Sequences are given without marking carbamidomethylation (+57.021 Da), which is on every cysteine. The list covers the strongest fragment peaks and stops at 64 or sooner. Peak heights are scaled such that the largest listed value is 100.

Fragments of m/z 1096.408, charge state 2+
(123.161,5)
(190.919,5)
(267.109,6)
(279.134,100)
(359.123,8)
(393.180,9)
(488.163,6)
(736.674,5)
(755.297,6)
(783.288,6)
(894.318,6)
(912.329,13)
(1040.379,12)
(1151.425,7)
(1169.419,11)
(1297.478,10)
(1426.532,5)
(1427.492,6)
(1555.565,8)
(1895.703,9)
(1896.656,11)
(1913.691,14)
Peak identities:
y2 279.13
y3 393.18
b2 267.11
b6 783.29
b7 912.33
b8 1040.38
b9 1169.42
b10 1297.48
b11 1426.53
b12 1555.57
b15 1913.69
b7-H2O 894.32
b9-H2O 1151.43
b15-H2O 1895.70
b15-NH3 1896.66
int. EDEN 488.16
Candidates, best first: {"EHEEEEEQEQEEDENPY": "near certain, 99%"}
Source protein: p54 protein (p54, O49927)
Taxon: Pisum sativum
Residues whose order the peaks leave open: E1-H2, D13-E14, P16-Y17

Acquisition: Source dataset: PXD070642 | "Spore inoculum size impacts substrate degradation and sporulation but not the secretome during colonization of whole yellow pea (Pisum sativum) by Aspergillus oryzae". The study's record names Lathyrus oleraceus and Aspergillus oryzae RIB40. Aqueous extracts of colonized peas; SDC lysis, TCEP/CAA reduction-alkylation, Lys-C/trypsin digestion, C18 cleanup; nanoLC C18 85 min gradient, Orbitrap Exploris 480 DDA HCD, technical triplicates. Conditions of this sample: material: aqueous extract of colonized pea; time: 7 days; medium: whole yellow pea (solid-state fermentation). The enzyme used for digestion was trypsin. Measured on Orbitrap Exploris 480.